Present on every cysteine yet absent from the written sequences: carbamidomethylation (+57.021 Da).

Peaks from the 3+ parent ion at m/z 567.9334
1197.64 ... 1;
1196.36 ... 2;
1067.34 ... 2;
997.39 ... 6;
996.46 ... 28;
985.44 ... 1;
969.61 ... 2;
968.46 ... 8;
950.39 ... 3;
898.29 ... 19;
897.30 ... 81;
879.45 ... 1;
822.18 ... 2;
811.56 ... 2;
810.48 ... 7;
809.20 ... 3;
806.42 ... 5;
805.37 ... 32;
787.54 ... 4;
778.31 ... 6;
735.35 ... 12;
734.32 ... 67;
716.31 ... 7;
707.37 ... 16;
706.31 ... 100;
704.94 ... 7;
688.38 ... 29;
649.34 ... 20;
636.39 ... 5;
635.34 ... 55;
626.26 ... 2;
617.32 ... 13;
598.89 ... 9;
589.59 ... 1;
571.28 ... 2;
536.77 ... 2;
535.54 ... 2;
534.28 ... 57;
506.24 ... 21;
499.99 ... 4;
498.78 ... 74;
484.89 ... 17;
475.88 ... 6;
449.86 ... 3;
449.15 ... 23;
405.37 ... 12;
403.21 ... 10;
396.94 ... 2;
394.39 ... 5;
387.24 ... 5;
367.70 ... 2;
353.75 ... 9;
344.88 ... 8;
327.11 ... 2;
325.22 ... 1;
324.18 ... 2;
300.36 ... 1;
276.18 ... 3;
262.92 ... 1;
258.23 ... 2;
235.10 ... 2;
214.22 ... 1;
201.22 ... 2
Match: [+27.9949]-GKEEVYYVAETEEK
Conf.: 0.80
Labelled peaks:
mz,ion
706.31,y6
897.30,b7
498.78,b8^2
734.32,b6
534.28,b9^2
635.34,y5
805.37,y7
688.38,y6-H2O
996.46,b8
449.15,b7^2
506.24,y4
649.34,b11^2
898.29,b7 13C
484.89,y8^2
707.37,y6 13C
617.32,y5-H2O
735.35,b6 13C
405.37,y3
403.21,y7^2
598.89,b10^2
353.75,y6^2
968.46,y8
704.94,b12-H2O^2
716.31,b6-H2O
778.31,b13^2
475.88,y8-H2O^2
997.39,b8 13C
636.39,y5 13C
806.42,y7 13C
387.24,y3-H2O
276.18,y2
950.39,y8-H2O
367.70,b6^2
571.28,b5
258.23,y2-H2O
969.61,y8 13C

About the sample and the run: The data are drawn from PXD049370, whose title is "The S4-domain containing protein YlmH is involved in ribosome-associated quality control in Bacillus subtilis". The material is from Bacillus subtilis subsp. subtilis str. 168. Sample details: strain: 168; material: cells; medium: LB; extract: anti-FLAG affinity pull-down, in-gel tryptic digest. Cleavage enzyme: trypsin. The instrument used was Q Exactive Plus. Fragment masses are of low resolution, good to about 0.5 m/z.